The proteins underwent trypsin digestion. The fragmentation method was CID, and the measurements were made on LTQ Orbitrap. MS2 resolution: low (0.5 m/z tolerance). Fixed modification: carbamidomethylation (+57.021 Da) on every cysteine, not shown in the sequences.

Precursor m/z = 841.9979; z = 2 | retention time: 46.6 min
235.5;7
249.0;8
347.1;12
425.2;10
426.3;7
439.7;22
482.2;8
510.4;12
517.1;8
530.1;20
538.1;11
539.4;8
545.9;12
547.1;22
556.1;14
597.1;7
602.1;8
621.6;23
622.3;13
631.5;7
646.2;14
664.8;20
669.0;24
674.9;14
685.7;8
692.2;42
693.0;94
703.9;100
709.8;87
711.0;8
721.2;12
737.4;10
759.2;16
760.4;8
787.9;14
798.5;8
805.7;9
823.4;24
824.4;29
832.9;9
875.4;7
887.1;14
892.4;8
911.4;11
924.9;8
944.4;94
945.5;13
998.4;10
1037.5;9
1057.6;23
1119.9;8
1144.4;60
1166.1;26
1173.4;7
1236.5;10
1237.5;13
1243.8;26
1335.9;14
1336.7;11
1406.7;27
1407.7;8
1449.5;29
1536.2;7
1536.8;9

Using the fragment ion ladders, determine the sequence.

With a charge of 2+, the precursor at m/z 841.9979 amounts to 1681.981 Da as a neutral molecule.

y series read C-terminus first; origin at water plus a proton (19.018):
y? 347.1: +328.1 = an unresolved gap
y? 517.1: +170.0 = a gap that may be A + V, or G + L/I (this step gives no order)
y? 646.2: +129.1 = E
y? 759.2: +113.0 = L/I
y? 944.4: +185.2 = a gap that may be A + N, or G + K/Q (this step gives no order)
y? 1057.6: +113.2 = L/I
y? 1144.4: +86.8 = S
y? 1243.8: +99.4 = V
y? 1406.7: +162.9 = Y
The last y ion falls 276.3 short of MH+, which corresponds to a gap that may be E + F, or E + M(+15.99), or L/I + Y (this step gives no order)

b ladder (N-terminus first), start = proton (1.007):
b? 1037.5: +1036.5 = an unresolved gap
b? 1237.5: +200.0 = a gap that may be A + E, or L/I + S, or T + V (this step gives no order)
b? 1449.5: +212.0 = a gap that may be D + P, or L/I + V (this step gives no order)
b? 1536.8: +87.3 = S
Taking water and the last b ion from MH+ leaves 128.2 = K/Q

From b 1237.5, y 517.1 and the neutral mass: 70.6 = A
From b 1237.5, y 347.1 and the neutral mass: 99.4 = V
From b 1449.5, y 347.1 and the neutral mass: 112.6 = L/I

These singly charged ions give only part of the sequence: <276.3>YVSL<185.2>LEAVLS(K/Q). Read L as L or I.

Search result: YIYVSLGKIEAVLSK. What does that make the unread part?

276.3: YI, 276.147 by calculation
185.2: GK, 185.116 by calculation
Total: 1681.965 Da calculated, 1681.981 Da from the precursor.

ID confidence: very strong, 99%
Peak annotations: a2 249.0, y3 347.1, y5 517.1, y12 2+ 622.3, y6 646.2, y13 2+ 703.9, b6-H2O 721.2, y7 759.2, y14 2+ 760.4, parent-H2O 2+ 832.9, y9 944.4, y9 M+1 945.5, b9 1037.5, y10 1057.6, y11 1144.4, b11 1237.5, y12 1243.8, y13 1406.7, y13 M+1 1407.7, b13 1449.5, b14 1536.8